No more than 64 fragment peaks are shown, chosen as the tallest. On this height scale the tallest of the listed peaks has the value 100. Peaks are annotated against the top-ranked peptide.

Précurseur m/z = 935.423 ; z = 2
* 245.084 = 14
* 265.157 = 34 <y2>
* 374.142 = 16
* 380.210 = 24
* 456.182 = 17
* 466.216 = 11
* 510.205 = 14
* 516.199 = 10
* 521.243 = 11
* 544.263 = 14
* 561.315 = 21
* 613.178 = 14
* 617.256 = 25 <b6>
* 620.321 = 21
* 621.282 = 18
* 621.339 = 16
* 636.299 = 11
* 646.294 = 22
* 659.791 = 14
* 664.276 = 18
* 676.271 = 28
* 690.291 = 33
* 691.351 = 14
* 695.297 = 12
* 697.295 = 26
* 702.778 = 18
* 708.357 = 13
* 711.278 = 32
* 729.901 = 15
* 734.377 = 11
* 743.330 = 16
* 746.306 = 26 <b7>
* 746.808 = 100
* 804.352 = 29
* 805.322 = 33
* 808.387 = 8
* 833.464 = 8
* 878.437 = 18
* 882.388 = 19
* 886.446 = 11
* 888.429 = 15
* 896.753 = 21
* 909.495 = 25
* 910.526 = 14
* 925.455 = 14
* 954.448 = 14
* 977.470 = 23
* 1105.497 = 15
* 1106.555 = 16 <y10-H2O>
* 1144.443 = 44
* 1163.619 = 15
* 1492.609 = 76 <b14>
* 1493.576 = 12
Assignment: MDAEGLEGPNMFEALVF (confidence 0.75)
Measured neutral mass: 1868.831 Da

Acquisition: The material is from Arabidopsis thaliana. Conditions of this sample: extract: IgG bead affinity purification, in-gel tryptic digest. Proteolysis was carried out with trypsin. Analysis was carried out on maXis.